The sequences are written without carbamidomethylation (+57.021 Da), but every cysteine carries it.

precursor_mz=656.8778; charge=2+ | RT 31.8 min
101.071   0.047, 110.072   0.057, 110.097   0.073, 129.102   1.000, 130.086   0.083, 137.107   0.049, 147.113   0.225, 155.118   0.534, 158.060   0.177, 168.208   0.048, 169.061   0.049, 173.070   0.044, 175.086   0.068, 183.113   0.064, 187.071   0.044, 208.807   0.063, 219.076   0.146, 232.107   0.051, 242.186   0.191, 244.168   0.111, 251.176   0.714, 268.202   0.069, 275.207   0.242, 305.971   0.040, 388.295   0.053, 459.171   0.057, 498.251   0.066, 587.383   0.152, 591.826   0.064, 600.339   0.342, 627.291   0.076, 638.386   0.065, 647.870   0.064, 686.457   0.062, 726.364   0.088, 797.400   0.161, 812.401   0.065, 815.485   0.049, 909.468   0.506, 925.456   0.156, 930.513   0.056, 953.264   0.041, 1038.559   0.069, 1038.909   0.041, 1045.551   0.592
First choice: [+26.0157]-LKDDEVAQLKK
Est. probability: 80%
Also possible: n/a
Peak annotations:
imm. Q: 101.071
y1-H2O: 129.102
y1-NH3: 130.086
y1: 147.113
int(LK): 242.186
b2-NH3: 251.176
b2: 268.202
y2: 275.207
y3: 388.295
int(DDEV): 459.171
b4: 498.251
y5: 587.383
b5: 627.291
prec-H2O²⁺: 647.870
y6: 686.457
b6: 726.364
b7: 797.400
y7: 815.485
b8: 925.456
y8: 930.513
b9: 1038.559
y9: 1045.551

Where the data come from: The sample comes from Homo sapiens. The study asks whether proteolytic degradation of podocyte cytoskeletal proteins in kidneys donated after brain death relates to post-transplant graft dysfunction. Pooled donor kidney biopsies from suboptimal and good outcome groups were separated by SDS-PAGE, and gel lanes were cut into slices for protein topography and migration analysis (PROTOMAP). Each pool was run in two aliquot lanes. Conditions of this sample: run type: fraction series; material: kidney cortex biopsy, pooled; fraction: gel slice 17. Peptides were generated by digestion with trypsin. Spectrometer: Q Exactive HF.